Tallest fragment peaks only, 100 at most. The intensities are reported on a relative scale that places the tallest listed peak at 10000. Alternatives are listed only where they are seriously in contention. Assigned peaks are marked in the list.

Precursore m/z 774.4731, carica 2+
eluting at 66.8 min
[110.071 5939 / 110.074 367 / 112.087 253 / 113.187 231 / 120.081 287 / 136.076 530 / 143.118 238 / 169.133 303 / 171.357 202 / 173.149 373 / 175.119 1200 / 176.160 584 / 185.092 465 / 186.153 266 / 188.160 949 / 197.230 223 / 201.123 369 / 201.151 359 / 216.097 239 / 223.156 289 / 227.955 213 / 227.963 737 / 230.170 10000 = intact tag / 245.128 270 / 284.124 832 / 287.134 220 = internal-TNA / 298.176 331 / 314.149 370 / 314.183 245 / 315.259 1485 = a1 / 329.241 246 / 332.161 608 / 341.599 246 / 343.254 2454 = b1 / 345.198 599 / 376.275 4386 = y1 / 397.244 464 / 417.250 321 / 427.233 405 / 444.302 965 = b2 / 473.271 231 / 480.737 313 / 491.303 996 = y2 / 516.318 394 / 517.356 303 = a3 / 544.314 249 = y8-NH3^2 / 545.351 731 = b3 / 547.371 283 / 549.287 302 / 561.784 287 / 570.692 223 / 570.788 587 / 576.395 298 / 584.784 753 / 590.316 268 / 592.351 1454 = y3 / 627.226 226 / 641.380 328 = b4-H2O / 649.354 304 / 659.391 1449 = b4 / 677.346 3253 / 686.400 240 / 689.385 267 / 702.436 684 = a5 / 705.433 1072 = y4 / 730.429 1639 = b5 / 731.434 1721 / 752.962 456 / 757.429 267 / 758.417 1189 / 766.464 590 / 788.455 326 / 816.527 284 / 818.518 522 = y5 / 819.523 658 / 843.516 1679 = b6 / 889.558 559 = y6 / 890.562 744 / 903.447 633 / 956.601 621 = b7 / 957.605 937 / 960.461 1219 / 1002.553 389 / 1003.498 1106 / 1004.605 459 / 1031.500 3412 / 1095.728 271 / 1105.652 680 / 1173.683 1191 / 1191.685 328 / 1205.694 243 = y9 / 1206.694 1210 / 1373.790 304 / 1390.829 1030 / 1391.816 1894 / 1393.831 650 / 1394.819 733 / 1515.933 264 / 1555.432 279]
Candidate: [TMT6plex]-LTTNALLTDK[TMT6plex] (99%)
Modified residues: a TMT 6/10/11-plex tag on the N-terminus and a TMT 6/10/11-plex tag on K10 | Molecular formula: C63[13C]8H124N14[15N]2O21 | Share of listed intensity explained: 39% | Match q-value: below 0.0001 | From protein: GH01576p (msk, Q86NK4) | Location: 502-511 | Species: Drosophila melanogaster | Measured neutral mass: 1546.932 Da

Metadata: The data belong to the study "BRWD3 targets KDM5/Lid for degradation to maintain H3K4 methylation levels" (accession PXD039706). Source organism: Drosophila melanogaster. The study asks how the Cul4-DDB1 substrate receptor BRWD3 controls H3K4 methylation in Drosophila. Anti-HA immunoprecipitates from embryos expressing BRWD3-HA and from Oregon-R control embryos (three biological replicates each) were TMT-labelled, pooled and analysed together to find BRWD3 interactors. Sample conditions: material: embryos; time: 18-24 h after egg laying; extract: anti-HA immunoprecipitation; mixed conditions: BRWD3-HA IP and Oregon-R control IP, 3 replicates each. The protease here was trypsin. Mass spectrometer: Orbitrap Fusion. Fragmentation method: HCD.